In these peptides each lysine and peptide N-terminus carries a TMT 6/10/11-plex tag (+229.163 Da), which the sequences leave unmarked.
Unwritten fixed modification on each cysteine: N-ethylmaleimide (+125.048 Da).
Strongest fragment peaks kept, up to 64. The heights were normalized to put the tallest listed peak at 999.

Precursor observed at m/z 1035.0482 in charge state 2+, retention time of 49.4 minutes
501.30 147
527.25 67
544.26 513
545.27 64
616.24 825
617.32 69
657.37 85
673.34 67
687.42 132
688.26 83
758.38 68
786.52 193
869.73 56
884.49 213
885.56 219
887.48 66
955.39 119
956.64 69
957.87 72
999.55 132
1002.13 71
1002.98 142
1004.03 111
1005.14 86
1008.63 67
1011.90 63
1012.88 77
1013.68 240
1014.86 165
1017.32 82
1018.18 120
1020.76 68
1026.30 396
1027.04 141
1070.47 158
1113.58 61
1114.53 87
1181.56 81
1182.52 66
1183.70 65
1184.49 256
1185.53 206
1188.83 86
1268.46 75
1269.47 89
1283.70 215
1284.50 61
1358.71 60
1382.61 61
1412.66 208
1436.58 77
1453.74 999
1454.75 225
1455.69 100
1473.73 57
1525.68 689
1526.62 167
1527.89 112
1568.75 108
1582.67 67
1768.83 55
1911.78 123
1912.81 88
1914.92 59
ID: AAEN(deam)GLVNGENLIPNGTR 0.99
PTMs: deamidation on N4 | Elemental formula: C84[13C]4H146N25[15N]O31 | Calculated mass: 2068.0752 Da | Precursor mass error: +3.2 ppm | Cleavages seen: 11 of 17 | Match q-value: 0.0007 | Protein match: Actin-histidine N-methyltransferase (Setd3, Q91WC0) | Species: Mus musculus | Observed mass: 2068.082 Da | Stretches of unproven order: A2-E3, N11-L12, P14-R18
Annotated peaks:
501.30  b3
527.25  y5-NH3
544.26  y5
545.27  y5 M+1
616.24  b4
617.32  b4 M+1
657.37  y6
673.34  b5
758.38  a6
786.52  b6
884.49  y8
885.56  b7
999.55  b8
1013.68  y9
1014.86  y9 M+1
1026.30  prec-H2O 2+
1070.47  y10
1184.49  y11
1283.70  y12
1284.50  y12 M+1
1412.66  b12
1436.58  y14-NH3
1453.74  y14
1454.75  y14 M+1
1525.68  b13
1526.62  b13 M+1
1568.75  y15
1768.83  y17

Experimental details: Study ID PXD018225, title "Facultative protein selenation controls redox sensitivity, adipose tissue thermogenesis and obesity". The specimen is from Mus musculus. Protein cleavage by trypsin. Acquired on LTQ Orbitrap Velos with CID. Fragment m/z values are accurate only to about 0.5.